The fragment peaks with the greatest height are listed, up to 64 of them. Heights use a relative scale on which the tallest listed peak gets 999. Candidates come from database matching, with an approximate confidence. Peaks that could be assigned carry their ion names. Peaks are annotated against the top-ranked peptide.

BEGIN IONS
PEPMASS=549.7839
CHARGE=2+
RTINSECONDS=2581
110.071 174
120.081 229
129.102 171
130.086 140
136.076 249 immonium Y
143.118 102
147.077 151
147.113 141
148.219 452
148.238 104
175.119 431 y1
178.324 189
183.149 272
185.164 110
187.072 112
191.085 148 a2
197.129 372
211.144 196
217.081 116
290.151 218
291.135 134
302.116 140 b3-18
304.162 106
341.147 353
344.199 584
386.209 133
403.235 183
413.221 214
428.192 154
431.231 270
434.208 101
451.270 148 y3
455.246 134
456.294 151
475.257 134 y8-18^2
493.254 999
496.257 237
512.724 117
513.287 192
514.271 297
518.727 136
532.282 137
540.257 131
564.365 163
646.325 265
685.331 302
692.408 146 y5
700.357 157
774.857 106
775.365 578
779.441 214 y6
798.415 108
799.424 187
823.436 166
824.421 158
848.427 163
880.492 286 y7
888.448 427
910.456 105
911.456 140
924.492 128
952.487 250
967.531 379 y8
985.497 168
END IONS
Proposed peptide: MSTSQIYIR - 0.99
PTMs: none | Elemental formula: C47H79N13O15S | Calculated mass: 1097.5539 Da | Error: -0.6 ppm | Share of listed intensity explained: 16% | Bonds covered: 6 of 8 | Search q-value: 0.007 | Order taken from the database: Q5-I6, Y7-I8

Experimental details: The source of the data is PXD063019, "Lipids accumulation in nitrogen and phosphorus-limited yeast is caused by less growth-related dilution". Organisms in this study: Yarrowia lipolytica and Rhodotorula toruloides. Protease for the digest: trypsin. Fragmentation technique: HCD.